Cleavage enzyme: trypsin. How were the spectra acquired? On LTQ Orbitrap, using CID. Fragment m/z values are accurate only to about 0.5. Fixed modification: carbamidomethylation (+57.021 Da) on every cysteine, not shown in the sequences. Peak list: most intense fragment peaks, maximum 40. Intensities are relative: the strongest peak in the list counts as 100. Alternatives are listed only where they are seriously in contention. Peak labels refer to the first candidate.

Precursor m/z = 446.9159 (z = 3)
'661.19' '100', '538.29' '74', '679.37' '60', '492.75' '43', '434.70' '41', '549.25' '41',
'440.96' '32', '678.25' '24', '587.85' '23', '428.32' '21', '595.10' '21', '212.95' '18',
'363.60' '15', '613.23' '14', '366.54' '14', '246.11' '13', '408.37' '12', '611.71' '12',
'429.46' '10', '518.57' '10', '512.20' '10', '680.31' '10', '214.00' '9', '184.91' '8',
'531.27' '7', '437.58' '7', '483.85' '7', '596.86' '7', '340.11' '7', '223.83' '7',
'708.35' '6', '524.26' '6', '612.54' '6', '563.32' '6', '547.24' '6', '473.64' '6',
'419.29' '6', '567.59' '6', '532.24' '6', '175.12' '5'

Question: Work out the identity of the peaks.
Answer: 246.11 y(2) +VK, 512.20 y(4) +HE, 428.32 y(7) 2+ +ELT, 492.75 y(8) 2+ +E, 549.25 y(9) 2+ +I, 366.54 y(9) 3+, 547.24 b(9) 2+, 419.29 y(7)-H2O 2+, 473.64 b(8)-H2O 2+, 538.29 b(9)-H2O 2+, 587.85 b(10)-H2O 2+, 363.60 y(6) 2+ or b(6) 2+, 613.23 y(5) or b(5), 440.96 precursor-H2O 3+

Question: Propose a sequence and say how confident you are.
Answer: QIIEELTHEVK [firm]

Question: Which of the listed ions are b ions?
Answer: b9.

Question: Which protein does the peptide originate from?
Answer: Polyribonucleotide nucleotidyltransferase (pnp, A0A2T5IRH4), residues 614 to 624.

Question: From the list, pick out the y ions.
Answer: y2, y4, y7, y8 and y9.

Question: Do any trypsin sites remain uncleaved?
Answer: Missed sites: 0.